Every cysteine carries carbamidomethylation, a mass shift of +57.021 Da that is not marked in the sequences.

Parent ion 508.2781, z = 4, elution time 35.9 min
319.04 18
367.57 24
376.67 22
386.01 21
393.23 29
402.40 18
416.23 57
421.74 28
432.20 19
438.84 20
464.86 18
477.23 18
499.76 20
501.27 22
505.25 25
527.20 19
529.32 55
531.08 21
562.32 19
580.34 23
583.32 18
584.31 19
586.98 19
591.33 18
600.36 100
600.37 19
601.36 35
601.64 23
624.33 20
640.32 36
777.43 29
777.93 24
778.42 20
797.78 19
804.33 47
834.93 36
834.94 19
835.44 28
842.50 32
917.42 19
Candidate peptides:
- LTFDCRPGAIGK[+114.0429]ALQLR, fairly confident, 90%
Modified residues: a diglycine remnant of ubiquitin on K12 | Formula: C88H148N28O25S | Mass error: -2.9 ppm | Share of listed intensity explained: 35% | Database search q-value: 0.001
Fragment matches:
  416.23 y3
  421.74 y6(2+)
  477.23 b4
  529.32 y4
  583.32 y5-NH3
  600.36 y5
  777.43 y13(2+)
  834.93 y14(2+)
  842.50 y6

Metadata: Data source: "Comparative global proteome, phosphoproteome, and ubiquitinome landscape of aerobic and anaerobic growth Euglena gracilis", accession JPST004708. Derived from Euglena gracilis. Conditions of this sample: strain: NIES-48; material: cells; treatment: aerobic; medium: nitrogen-free modified Cramer-Myers medium pH 3.5; extract: K-epsilon-GG ubiquitin remnant peptide enrichment; method: timsTOF HT, 60 min gradient, DDA. The digestion used trypsin. Fragments were measured at unit resolution, so match them within 0.5 m/z.